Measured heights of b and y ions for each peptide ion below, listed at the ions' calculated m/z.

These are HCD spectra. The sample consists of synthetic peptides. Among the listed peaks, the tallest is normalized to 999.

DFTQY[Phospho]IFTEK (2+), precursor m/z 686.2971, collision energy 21
147.1128	30	y1
263.1026	190	b2
276.1554	40	y2
364.1503	150	b3
377.2031	90	y3
492.2089	30	b4
504.7255	70	y7²⁺
524.2715	110	y4
555.2494	999	y8²⁺
628.7836	60	y9²⁺
637.3555	140	y5
735.2385	90	b5
848.3226	60	b6
880.3852	280	y6
995.3911	30	b7
1008.4438	200	y7
1096.4387	20	b8
1109.4915	230	y8

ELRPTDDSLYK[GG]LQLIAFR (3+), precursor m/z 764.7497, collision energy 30
175.1190	130	y1
322.1874	140	y2
393.2245	440	y3
399.2350	120	b3
430.7713	20	y7²⁺
457.7143	50	b8²⁺
506.3085	440	y4
514.2563	30	b9²⁺
551.8402	170	y8²⁺
595.7880	20	b10²⁺
619.3926	589	y5
633.3719	200	y9²⁺
689.9139	20	y10²⁺
712.3624	100	b6
716.8570	160	b11²⁺
733.4299	10	y11²⁺
747.4512	999	y6
773.3990	80	b12²⁺
827.3893	200	b7
837.4283	50	b13²⁺
860.5353	989	y7
893.9703	50	b14²⁺
914.4214	300	b8
947.5071	10	y15²⁺
950.5124	20	b15²⁺
986.0309	10	b16²⁺
1025.5576	10	y16²⁺
1027.5055	569	b9
1102.6731	270	y8
1190.5688	529	b10
1265.7365	120	y9
1432.7067	40	b11
1545.7908	10	b12

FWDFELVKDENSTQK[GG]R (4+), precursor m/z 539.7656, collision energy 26
175.1190	100	y1
273.1613	50	y3²⁺
323.6852	150	y4²⁺
334.1550	569	b2
367.2012	120	y5²⁺
417.2568	330	y2
424.2227	30	y6²⁺
449.1819	180	b3
477.9232	20	y11³⁺
488.7440	30	y7²⁺
545.3154	999	y3
569.9602	130	y13³⁺
590.7873	30	b9²⁺
608.3025	779	y14³⁺
610.3049	280	y9²⁺
646.3631	300	y4
655.3086	100	b10²⁺
659.8391	350	y10²⁺
670.3290	410	y15³⁺
712.3301	130	b11²⁺
716.3812	430	y11²⁺
725.2930	110	b5
733.3951	110	y5
755.8461	60	b12²⁺
780.9025	490	y12²⁺
838.3770	100	b6
847.4380	70	y6
854.4366	220	y13²⁺
911.9501	110	y14²⁺
937.4454	70	b7
976.4807	60	y7
1091.5076	60	y8

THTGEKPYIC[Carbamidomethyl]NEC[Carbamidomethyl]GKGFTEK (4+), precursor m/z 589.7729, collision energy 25
147.1128	79	y1
239.1139	263	b2
340.1616	26	b3
463.7237	53	y8²⁺
568.2570	79	y14³⁺
581.2930	26	y5
585.2664	999	y10²⁺
654.3206	53	b6
665.2817	79	y11²⁺
672.9766	105	y17³⁺
706.6592	552	y18³⁺
721.8238	26	y12²⁺
737.3262	26	b19³⁺
851.8818	79	y14²⁺

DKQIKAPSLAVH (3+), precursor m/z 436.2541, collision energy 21
156.0768	380	y1
244.1292	140	b2
255.1452	50	y2
307.1870	40	b5²⁺
312.1792	999	y6²⁺
326.1823	70	y3
342.7056	360	b6²⁺
347.6978	230	y7²⁺
372.1878	80	b3
391.2320	50	b7²⁺
411.7452	90	y8²⁺
434.7480	40	b8²⁺
439.2664	70	y4
468.2873	200	y9²⁺
485.2718	160	b4
491.2900	30	b9²⁺
526.2984	160	y5
526.8086	110	b10²⁺
532.3166	390	y10²⁺
576.3428	100	b11²⁺
596.3641	20	y11²⁺
613.3668	130	b5
623.3511	370	y6
684.4039	200	b6
694.3882	100	y7
822.4832	20	y8
1052.6099	20	b10

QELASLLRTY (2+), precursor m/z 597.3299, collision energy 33
182.0812	50	y1
258.1085	360	b2
283.1288	70	y2
333.2027	10	y5²⁺
371.1925	160	b3
439.2299	220	y3
442.2296	20	b4
456.2691	20	b8²⁺
506.7929	100	b9²⁺
552.3140	430	y4
665.3981	350	y5
752.4301	999	y6
823.4672	839	y7
936.5513	659	y8
1065.5939	80	y9